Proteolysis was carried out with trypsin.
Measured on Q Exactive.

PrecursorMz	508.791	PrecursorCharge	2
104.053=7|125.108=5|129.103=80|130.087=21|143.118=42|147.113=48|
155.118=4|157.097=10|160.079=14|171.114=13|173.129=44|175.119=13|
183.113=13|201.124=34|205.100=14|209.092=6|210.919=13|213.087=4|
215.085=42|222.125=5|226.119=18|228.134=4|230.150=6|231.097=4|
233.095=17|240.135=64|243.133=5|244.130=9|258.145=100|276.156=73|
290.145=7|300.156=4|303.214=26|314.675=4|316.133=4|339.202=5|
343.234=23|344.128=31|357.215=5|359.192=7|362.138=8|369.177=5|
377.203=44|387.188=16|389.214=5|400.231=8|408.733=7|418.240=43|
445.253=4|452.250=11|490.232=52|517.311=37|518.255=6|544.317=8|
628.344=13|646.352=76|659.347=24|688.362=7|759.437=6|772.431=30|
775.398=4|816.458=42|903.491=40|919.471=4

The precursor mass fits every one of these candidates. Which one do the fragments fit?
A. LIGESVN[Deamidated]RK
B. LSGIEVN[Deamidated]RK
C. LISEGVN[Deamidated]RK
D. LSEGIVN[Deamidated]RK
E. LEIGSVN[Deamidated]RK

Option B.

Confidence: 95%
Annotated peaks: b3 at 258.145, y1-H2O at 129.103, y5 at 646.352, b3-H2O at 240.135, y1 at 147.113, a2 at 173.129, y3 at 418.240, y7 at 816.458, int. GI-CO at 143.118, y8 at 903.491, y4 at 517.311, b2 at 201.124, y2 at 303.214, y1-NH3 at 130.087, int. SGIE at 387.188, b2-H2O at 183.113, int. GI at 171.114, y5-H2O at 628.344, y8++ at 452.250, y3-H2O at 400.231, y7++ at 408.733, a3 at 230.150, y6 at 759.437, int. IE at 243.133, int. GIE at 300.156, y5-H2O++ at 314.675